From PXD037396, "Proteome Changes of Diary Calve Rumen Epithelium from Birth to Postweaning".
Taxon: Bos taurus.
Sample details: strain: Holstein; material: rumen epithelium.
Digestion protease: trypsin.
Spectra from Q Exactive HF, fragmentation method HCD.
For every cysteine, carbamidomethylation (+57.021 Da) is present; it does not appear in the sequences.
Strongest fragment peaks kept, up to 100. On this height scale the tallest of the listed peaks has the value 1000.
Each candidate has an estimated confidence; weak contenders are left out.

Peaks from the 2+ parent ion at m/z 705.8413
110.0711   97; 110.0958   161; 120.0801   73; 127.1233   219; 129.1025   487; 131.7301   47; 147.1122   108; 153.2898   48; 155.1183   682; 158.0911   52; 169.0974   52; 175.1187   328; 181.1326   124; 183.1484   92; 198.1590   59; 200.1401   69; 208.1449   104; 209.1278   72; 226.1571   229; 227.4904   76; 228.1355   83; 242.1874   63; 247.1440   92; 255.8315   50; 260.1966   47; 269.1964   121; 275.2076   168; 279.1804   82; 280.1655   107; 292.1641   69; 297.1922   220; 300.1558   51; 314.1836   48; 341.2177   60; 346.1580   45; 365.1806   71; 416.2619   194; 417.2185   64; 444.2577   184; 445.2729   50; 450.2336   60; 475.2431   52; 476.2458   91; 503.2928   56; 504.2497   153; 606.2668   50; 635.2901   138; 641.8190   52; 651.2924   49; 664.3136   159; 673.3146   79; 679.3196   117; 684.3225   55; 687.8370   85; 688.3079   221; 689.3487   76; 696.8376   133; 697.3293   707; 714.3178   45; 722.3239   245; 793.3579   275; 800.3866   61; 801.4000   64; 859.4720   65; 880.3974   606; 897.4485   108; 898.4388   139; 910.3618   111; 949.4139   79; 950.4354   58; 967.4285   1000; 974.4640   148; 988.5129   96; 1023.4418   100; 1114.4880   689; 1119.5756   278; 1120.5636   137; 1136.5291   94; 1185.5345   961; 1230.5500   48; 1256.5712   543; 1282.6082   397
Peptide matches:
- [Delta:H(2)C(2)]-KAAFSSASMSGGAGR (prob. 90%)
Modified residues: an acetaldehyde adduct on the N-terminus
Calculated mass: 1409.6721 Da
Mass error: -2.9 ppm
Cleavages seen: 11 of 14
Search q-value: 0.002
Organism: Bos taurus
Neutral mass: 1409.668 Da
Ions assigned: immonium F (120.0801), a1 (127.1233), b1 (155.1183), y1-17 (158.0911), y1 (175.1187), a2 (198.1590), b2-18 (208.1449), b2-17 (209.1278), b2 (226.1571), a3 (269.1964), b3-18 (279.1804), b3-17 (280.1655), b3 (297.1922), a4 (416.2619), y5 (417.2185), b4 (444.2577), y6 (504.2497), y7 (635.2901), b7 (689.3487), precursor-18^2 (696.8376), precursor-17^2 (697.3293), y8 (722.3239), y9 (793.3579), y10 (880.3974), y11-18 (949.4139), y11 (967.4285), y12 (1114.4880), y13 (1185.5345), y14 (1256.5712)